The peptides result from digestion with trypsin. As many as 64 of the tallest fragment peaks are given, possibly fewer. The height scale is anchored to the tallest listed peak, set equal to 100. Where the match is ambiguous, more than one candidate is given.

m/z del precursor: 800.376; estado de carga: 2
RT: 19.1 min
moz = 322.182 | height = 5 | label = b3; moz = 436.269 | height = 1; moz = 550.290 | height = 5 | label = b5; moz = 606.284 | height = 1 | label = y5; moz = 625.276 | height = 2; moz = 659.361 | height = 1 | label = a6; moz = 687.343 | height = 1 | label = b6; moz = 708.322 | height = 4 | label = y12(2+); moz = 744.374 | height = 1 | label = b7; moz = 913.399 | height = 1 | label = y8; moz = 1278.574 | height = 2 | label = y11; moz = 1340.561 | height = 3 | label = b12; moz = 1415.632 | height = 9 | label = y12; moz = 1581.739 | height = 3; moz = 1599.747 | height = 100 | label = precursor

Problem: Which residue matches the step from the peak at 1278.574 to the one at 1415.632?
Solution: gap=137.058; residue=histidine (H); residue mass=137.059

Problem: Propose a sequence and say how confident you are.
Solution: ALHLDHGSYEGC[Carbamidomethyl]LK
Confidence: 0.99

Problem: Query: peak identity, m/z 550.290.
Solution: The peak at m/z 550.290 is assigned to b5, which represents the first 5 residues (ALHLD), charge 1+.

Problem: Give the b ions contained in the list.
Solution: b3, b5, b6, b7 and b12.